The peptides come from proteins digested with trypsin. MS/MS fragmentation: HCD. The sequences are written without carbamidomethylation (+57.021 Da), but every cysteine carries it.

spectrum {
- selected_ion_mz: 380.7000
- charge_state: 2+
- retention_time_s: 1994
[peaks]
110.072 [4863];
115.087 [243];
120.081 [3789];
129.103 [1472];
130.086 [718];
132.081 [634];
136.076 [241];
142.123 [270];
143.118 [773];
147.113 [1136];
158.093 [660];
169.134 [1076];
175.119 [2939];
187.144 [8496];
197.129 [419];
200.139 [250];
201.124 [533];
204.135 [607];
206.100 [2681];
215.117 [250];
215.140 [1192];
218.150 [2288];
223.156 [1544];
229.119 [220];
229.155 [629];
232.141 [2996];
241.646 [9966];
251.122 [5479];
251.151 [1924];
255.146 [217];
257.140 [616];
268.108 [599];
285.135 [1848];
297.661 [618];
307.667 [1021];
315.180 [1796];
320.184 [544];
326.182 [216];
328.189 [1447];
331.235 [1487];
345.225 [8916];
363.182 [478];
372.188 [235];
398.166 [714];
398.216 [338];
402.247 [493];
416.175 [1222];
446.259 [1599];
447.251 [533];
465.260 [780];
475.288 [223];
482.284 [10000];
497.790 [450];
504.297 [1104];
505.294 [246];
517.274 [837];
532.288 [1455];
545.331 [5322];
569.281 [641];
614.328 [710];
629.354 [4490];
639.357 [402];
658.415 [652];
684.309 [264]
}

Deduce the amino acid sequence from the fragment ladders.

The precursor ion (m/z 380.7000, charge 2+) has a neutral mass of 759.385 Da.

y series, reading in from the C-terminus, initial value water plus a proton (19.018):
y1 175.119: +156.101 = R
y2 232.141: +57.022 = G
y3 345.225: +113.084 = L/I
y4 482.284: +137.059 = H
y5 629.354: +147.070 = F
Whole peptide (MH+) minus the last y ion: 131.04 = M

The peptide that matches is MFHLGR, with a calculated mass of 759.385 Da. The steps do not tell L from I, so the letters chosen there are not shown by the ladders.

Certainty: almost certain, 98%
Fragment assignments:
482.284  y4
241.646  y4^2
345.225  y3
251.122  a2
110.072  imm H
629.354  y5
120.081  imm F
232.141  y2
175.119  y1
251.151  int(HL)
285.135  int(FH)
315.180  y5^2
223.156  int(HL-CO)
416.175  b3
465.260  y4-NH3
398.166  b3-H2O
158.093  y1-NH3
257.140  int(FH-CO)
398.216  int(FHL)
215.117  y2-NH3
372.188  precursor-NH3^2